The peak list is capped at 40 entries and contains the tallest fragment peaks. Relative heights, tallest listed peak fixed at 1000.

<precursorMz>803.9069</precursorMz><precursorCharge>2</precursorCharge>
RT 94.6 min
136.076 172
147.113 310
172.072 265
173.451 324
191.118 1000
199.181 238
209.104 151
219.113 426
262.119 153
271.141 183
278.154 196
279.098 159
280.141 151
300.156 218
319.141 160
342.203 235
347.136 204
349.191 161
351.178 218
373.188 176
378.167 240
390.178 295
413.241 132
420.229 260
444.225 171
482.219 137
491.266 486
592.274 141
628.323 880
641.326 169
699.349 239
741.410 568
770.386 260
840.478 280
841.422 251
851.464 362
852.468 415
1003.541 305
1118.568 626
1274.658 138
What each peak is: {"y_1 +K": 147.113, "y_2 +M": 278.154, "y_3 +A": 349.191, "y_4 +A": 420.229, "y_5 +A": 491.266, "y_6 +H": 628.323, "y_7 +I": 741.410, "y_8 +V": 840.478, "y_9 +Y": 1003.541, "y_10 +D": 1118.568, "y_12 +GV": 1274.658, "b_2 +AF": 219.113, "b_4 +NG": 390.178, "a_2": 191.118, "int. NG": 172.072, "int. HA": 209.104, "int. FN": 262.119, "int. NGV": 271.141, "int. DY": 279.098, "int. HAA": 280.141, "int. FNG": 319.141, "int. HAAA": 351.178, "int. VDY": 378.167, "Imm-Y": 136.076}
Candidates, best first: {"AFNGVDYVIHAAAMK": "99%"}
Modifications: none
Chemical formula: C73H111N19O20S
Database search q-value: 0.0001
From protein: UDP-N-acetylglucosamine 4,6-dehydratase (pseB, D5RFG3)
Location: 78-92
Protein's organism: Fusobacterium nucleatum
Observed mass: 1605.799 Da
Order taken from the database: A1-F2
Another precursor seems to contribute: ILDALNIPIHDELK [z=2] - b_3 342.203, b_4 413.241, y_5 641.326, y_7 851.464

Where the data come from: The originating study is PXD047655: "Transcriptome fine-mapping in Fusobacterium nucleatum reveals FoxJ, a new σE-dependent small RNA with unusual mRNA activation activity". The sample material stems from Fusobacterium nucleatum subsp. nucleatum ATCC 23726. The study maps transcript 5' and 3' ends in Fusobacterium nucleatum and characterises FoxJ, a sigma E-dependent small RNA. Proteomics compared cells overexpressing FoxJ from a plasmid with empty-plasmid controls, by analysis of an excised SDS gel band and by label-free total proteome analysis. Sample conditions: strain: ATCC 23726; material: cells; genome: NZ_CP028109.1. Digest: trypsin. For these measurements the instrument was Orbitrap Fusion and fragmentation was done by HCD.